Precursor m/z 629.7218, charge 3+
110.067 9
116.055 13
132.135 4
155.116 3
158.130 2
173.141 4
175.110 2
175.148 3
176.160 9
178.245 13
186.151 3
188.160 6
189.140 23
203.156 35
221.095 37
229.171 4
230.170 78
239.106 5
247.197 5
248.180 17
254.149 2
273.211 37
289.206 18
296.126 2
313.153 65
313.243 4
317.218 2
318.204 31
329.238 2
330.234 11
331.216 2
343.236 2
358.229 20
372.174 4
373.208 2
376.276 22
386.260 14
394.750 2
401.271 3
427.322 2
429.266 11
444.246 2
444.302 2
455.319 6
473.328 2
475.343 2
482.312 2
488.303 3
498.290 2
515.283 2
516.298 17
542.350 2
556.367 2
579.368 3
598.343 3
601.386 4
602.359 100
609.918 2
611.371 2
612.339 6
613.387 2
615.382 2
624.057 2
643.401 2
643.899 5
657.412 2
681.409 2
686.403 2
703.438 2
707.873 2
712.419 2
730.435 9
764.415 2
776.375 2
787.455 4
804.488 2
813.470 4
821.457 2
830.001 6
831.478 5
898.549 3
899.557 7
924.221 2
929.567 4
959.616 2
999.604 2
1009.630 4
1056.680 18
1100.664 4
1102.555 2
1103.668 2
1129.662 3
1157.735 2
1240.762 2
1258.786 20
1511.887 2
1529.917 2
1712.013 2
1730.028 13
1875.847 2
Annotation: {"y1 +K(tmt)": 376.28, "y5": 1056.68, "y6 +T": 1157.74, "y6(2+)": 579.37, "y7 +T": 1258.79, "y10 +ASI": 1529.92, "b1 +(tmt)-Q": 358.23, "b2 +A": 429.27, "b3 +S": 516.30, "b5 +IT": 730.44, "b6 +T": 831.48, "b8(2+) +PK(tmt)": 643.40, "b10 +PE": 1511.89, "y7-H2O": 1240.76, "b3-H2O": 498.29, "b4-H2O": 611.37, "b5-H2O": 712.42, "b6-H2O": 813.47, "a1": 330.23, "a2": 401.27, "a3": 488.30, "tag ion": 230.17}
Best match: (tmt)-QASITTPK(tmt)PEK(tmt) (0.98)
Modified residues: a TMT 6/10/11-plex tag on the N-terminus, a TMT 6/10/11-plex tag on K8 and a TMT 6/10/11-plex tag on K11
Intensity explained: 28%
Bond coverage: 8 of 10
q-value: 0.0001
Organism: Homo sapiens
Precursor neutral mass: 1886.144 Da
Order taken from the database: P7-K8, P9-E10

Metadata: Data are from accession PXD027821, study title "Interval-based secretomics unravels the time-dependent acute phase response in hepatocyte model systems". Organism of origin: Homo sapiens. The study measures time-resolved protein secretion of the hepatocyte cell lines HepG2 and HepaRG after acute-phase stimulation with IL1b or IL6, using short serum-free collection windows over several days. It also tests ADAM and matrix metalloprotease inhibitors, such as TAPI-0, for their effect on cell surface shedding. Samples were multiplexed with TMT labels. Digested with trypsin. The spectra were recorded on Q Exactive.